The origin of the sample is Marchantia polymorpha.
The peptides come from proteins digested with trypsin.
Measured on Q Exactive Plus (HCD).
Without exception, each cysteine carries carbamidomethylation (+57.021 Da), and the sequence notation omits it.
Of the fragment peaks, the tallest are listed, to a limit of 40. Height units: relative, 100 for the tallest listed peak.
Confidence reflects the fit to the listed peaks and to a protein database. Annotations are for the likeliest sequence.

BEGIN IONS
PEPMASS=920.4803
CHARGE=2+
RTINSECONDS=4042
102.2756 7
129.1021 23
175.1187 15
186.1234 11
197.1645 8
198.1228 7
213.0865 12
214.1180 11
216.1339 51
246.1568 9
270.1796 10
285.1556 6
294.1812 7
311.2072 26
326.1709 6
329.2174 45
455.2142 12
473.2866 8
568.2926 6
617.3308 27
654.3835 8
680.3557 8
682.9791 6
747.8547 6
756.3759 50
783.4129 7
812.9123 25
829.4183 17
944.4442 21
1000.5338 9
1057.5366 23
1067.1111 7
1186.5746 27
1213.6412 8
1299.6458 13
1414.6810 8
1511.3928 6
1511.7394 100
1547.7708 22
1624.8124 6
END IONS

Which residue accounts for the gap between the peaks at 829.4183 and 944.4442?
The gap amounts to 115.0259; the matching residue is aspartate (D) at residue mass 115.0269.

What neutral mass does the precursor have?
Applying (m/z − 1.00728) × 2 yields 1838.946 Da.

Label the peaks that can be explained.
y(1) at 175.12, b(2)-H2O at 198.12, PD internal at 213.09, b(2) at 216.13, y(2) at 246.16, b(3)-H2O at 311.21, LPD internal at 326.17, b(3) at 329.22, PDIE internal at 455.21, y(4) at 473.29, PDIEI internal at 568.29, b(6) at 654.38, y(13)-NH3^2+ at 747.85, y(13)^2+ at 756.38, b(7) at 783.41, y(14)^2+ at 812.91, y(7) at 829.42, y(8) at 944.44, y(9) at 1057.54, y(10) at 1186.57, y(11) at 1299.65, y(12) at 1414.68, y(13) at 1511.74, y(14) at 1624.81

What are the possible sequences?
SKLPDIEIDNNQNLAR (confidence 99%)